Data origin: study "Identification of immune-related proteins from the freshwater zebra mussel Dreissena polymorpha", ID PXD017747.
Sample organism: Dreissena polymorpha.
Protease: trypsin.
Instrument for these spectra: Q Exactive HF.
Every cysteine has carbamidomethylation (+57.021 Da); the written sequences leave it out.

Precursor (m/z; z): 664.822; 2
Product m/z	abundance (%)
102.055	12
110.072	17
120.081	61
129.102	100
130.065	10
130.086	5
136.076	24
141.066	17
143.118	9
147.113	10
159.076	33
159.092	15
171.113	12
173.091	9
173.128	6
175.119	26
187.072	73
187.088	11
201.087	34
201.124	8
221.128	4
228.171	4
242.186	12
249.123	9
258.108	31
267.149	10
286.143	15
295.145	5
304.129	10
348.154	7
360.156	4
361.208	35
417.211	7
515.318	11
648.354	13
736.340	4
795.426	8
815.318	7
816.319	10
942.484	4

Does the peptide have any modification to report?
No modification to report.

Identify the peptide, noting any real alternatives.
GEAEFFSSIKVD
Match probability: 0.99

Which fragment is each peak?
187.072 is b2; 120.081 is F immonium; 361.208 is y3; 159.076 is a2; 258.108 is b3; 648.354 is y6; 102.055 is E immonium; 795.426 is y7; 348.154 is internal AEF; 942.484 is y8